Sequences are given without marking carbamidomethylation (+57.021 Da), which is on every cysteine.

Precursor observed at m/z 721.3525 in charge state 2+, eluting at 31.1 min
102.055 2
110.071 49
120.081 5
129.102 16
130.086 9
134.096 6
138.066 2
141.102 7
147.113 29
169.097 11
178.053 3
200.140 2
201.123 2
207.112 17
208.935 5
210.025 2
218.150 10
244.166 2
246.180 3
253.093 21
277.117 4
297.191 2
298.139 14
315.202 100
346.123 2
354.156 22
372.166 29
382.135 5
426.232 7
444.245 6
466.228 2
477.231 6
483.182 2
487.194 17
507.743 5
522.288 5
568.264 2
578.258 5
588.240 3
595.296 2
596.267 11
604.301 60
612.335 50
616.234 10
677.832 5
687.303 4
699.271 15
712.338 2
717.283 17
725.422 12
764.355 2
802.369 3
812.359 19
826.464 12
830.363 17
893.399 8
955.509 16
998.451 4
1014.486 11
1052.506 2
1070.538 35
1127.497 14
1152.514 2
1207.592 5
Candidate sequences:
- SFHDETLPAEPAK (confidence 99%)
Modifications: none
Monoisotopic mass: 1440.6885 Da
Mass error: +1.3 ppm
Share of listed intensity explained: 88%
Observed mass: 1440.690 Da
Residues the ladder does not order: P8-A9
Peaks accounted for: 147.113 is y1, 218.150 is y2, 315.202 is y3, 444.245 is y4, 612.335 is y6, 725.422 is y7, 826.464 is y8, 955.509 is y9, 1070.538 is y10, 1207.592 is y11, 604.301 is y11^2, 677.832 is y12^2, 372.166 is b3, 487.194 is b4, 616.234 is b5, 717.283 is b6, 830.363 is b7, 998.451 is b9, 1127.497 is b10, 129.102 is y1-H2O, 130.086 is y1-NH3, 200.140 is y2-H2O, 201.123 is y2-NH3, 297.191 is y3-H2O, 426.232 is y4-H2O, 595.296 is y11-H2O^2, 354.156 is b3-H2O, 699.271 is b6-H2O, 812.359 is b7-H2O, 207.112 is a2, 588.240 is a5, 802.369 is a7, 712.338 is precursor-H2O^2, 141.102 is PA-CO internal, 169.097 is PA internal, 253.093 is HD internal, 298.139 is PAE internal, 346.123 is DET internal, 382.135 is HDE internal, 466.228 is PAEPA internal, 483.182 is HDET internal, 102.055 is immonium E, 110.071 is immonium H, 120.081 is immonium F

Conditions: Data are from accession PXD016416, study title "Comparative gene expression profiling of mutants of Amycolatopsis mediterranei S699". Organism: Amycolatopsis mediterranei S699. Recorded for this sample: material: cells. Proteins were subjected to digestion with trypsin. Spectra from Q Exactive.